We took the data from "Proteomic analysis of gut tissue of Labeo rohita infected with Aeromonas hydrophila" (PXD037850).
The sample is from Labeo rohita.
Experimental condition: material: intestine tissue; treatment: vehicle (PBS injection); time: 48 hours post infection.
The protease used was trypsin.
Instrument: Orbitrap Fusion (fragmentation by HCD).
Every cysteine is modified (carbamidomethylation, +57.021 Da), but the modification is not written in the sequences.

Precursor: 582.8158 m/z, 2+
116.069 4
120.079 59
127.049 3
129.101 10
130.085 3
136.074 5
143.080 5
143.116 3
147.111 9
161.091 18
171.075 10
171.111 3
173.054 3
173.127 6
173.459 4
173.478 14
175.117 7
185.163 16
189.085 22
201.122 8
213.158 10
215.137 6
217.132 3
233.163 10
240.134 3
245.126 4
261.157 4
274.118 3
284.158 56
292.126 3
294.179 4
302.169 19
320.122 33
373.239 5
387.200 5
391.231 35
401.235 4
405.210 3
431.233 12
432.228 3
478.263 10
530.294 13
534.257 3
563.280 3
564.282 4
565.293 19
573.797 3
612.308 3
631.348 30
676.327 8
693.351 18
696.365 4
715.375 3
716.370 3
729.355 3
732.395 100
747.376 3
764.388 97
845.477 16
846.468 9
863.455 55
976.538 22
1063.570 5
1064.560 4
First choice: TSLVAQSSPFK
Match probability: 0.99
Mods: none; Elemental formula: C52H85N13O17; Matched intensity: 62%; Bond coverage: 10 of 10; Order taken from the database: none
Annotation:
120.079 → Imm-F
129.101 → y1-H2O
130.085 → y1-NH3
143.116 → internal VA-CO
147.111 → y1
161.091 → a2
171.075 → b2-H2O
171.111 → internal VA
173.127 → internal SL-CO
185.163 → internal LV-CO
189.085 → b2
201.122 → internal SL
213.158 → internal LV
217.132 → internal PF-CO
245.126 → internal PF
284.158 → b3-H2O
294.179 → y2
302.169 → b3
373.239 → a4
391.231 → y3
401.235 → b4
432.228 → y8²⁺
478.263 → y4
565.293 → y5
676.327 → y6-NH3
693.351 → y6
764.388 → y7
863.455 → y8
976.538 → y9
1063.570 → y10